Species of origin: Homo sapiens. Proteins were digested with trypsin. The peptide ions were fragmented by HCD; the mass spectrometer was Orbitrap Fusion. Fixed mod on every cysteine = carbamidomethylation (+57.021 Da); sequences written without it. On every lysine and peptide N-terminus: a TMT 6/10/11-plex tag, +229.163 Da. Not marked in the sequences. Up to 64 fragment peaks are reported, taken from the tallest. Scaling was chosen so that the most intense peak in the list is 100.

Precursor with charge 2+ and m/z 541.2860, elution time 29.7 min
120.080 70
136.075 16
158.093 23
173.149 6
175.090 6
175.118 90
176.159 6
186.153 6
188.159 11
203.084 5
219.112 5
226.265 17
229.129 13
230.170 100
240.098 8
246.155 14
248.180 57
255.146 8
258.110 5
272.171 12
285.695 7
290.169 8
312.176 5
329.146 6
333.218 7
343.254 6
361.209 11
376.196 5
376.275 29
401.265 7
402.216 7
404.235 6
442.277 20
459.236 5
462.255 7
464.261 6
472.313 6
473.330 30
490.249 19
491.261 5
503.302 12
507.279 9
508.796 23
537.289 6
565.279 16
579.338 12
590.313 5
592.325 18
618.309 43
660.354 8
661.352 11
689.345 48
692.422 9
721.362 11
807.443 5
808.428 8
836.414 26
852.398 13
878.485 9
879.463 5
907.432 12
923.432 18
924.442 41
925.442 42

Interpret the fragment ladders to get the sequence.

The precursor's neutral mass is 1080.557 Da, given m/z 541.2860 and charge 2+.

The y series is read from the C-terminus and starts from water plus a proton (19.018):
y1 175.118: +156.100 = R
y2 246.155: +71.037 = A
y4 464.261: +218.106 = maybe A + F; order not shown
y6 721.362: +257.101 = maybe A + W, or C(+57.02) + P, or E + Q; order not shown
Remaining mass between the last y ion and MH+: 360.20 = M with the terminal +229.16

The b ions, taken from the N-terminus, build up from a proton (1.007):
b1 361.209: +360.202 = M with the terminal +229.16
b2 490.249: +129.040 = E
b3 618.309: +128.060 = Q
b4 689.345: +71.036 = A
b5 836.414: +147.069 = F
From the last b ion up to MH+ less water: 227.14 = maybe A + R, or L/I + N, or Q + V; order not shown

MEQAFAR is the matched peptide, and its calculated mass is 1080.559 Da.

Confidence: 99%
Assigned peaks: 230.170 -> intact tag; 175.118 -> y1; 120.080 -> immonium F; 689.345 -> b4; 618.309 -> b3; 836.414 -> b5; 158.093 -> y1-NH3; 490.249 -> b2; 246.155 -> y2; 229.129 -> y2-NH3; 661.352 -> a4; 361.209 -> b1; 721.362 -> y6; 462.255 -> a2; 333.218 -> a1; 464.261 -> y4; 329.146 -> int EQA; 590.313 -> a3; 376.196 -> y3-NH3